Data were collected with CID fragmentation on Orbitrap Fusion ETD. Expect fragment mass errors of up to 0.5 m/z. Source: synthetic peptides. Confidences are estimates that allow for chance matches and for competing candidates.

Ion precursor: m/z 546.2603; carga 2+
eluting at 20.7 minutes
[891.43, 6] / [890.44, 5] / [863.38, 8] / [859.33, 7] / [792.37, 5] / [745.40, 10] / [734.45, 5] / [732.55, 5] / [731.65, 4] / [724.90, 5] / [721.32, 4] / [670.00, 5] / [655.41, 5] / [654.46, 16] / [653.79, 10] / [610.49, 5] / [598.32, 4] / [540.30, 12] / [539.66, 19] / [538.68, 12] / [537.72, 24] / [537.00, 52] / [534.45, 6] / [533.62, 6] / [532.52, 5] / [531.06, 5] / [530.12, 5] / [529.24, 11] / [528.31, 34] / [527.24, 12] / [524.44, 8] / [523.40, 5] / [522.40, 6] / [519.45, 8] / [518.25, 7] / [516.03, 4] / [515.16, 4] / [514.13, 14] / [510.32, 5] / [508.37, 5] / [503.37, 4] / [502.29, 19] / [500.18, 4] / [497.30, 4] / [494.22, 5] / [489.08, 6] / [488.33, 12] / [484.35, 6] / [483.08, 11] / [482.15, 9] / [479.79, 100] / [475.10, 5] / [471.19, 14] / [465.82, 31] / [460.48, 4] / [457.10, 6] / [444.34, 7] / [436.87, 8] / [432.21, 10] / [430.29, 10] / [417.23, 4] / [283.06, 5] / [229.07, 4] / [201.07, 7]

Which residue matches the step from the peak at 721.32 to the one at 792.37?
Difference 71.05, in line with alanine (A) (residue mass 71.04).

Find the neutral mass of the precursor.
1090.506 Da, where the mass equals 2 times (m/z − 1.00728).

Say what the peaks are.
494.22 y_4
721.32 y_6 +RA
792.37 y_7 +A
863.38 y_8 +A
432.21 y_8++
229.07 b_2 +DL
527.24 b_5 +AAR
598.32 b_6 +A
745.40 b_7 +M[Oxidation]
859.33 b_8 +N
430.29 b_8++
510.32 b_5-NH3
201.07 a_2
479.79 b_9++ or y_9-H2O++
537.00 p-H2O++

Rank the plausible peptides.
1) DLAARAM[Oxidation]NVD 99%

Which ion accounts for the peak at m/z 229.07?
What appears at m/z 229.07 is b_2, namely the first 2 residues (DL), charge 1+.

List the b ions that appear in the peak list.
b2, b5, b6, b7 and b8.